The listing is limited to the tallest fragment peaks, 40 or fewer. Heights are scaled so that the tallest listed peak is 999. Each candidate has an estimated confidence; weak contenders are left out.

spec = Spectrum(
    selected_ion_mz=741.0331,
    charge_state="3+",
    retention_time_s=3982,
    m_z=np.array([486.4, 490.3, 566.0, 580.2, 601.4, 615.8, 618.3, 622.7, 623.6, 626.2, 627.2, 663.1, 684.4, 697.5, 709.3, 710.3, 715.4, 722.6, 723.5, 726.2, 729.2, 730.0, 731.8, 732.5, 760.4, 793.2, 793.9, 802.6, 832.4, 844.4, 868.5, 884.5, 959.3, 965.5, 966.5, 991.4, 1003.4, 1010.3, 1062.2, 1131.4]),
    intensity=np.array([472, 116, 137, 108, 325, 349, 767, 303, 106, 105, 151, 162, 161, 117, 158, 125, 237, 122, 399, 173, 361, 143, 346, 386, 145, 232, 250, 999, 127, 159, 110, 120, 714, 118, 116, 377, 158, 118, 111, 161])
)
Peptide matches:
1. FTQLQPYIASIDENDPVDR | 98%
Formula: C98H149N25O34 | Mass error: +3.4 ppm | Intensity explained: 45% | Cleavages seen: 8 of 18 | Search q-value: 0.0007 | Observed mass: 2220.077 Da
Annotated peaks:
- y4, 486.4
- b4, 490.3
- y10²⁺, 580.2
- y5, 601.4
- y11²⁺, 615.8
- b5, 618.3
- b6-H2O or y6-H2O, 697.5
- y6 or b6, 715.4
- y14²⁺, 802.6
- y7, 844.4
- b15²⁺, 868.5
- y8, 959.3

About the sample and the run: Material from Magallana gigas was analysed. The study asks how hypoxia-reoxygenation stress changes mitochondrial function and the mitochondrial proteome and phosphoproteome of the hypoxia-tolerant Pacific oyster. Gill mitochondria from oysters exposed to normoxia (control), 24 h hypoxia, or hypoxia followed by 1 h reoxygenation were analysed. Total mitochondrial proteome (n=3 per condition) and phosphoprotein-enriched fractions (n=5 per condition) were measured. Conditions of this sample: material: gill mitochondria. The enzyme used for digestion was trypsin. The peptide ions were fragmented by CID. Fragment m/z values are accurate only to about 0.5.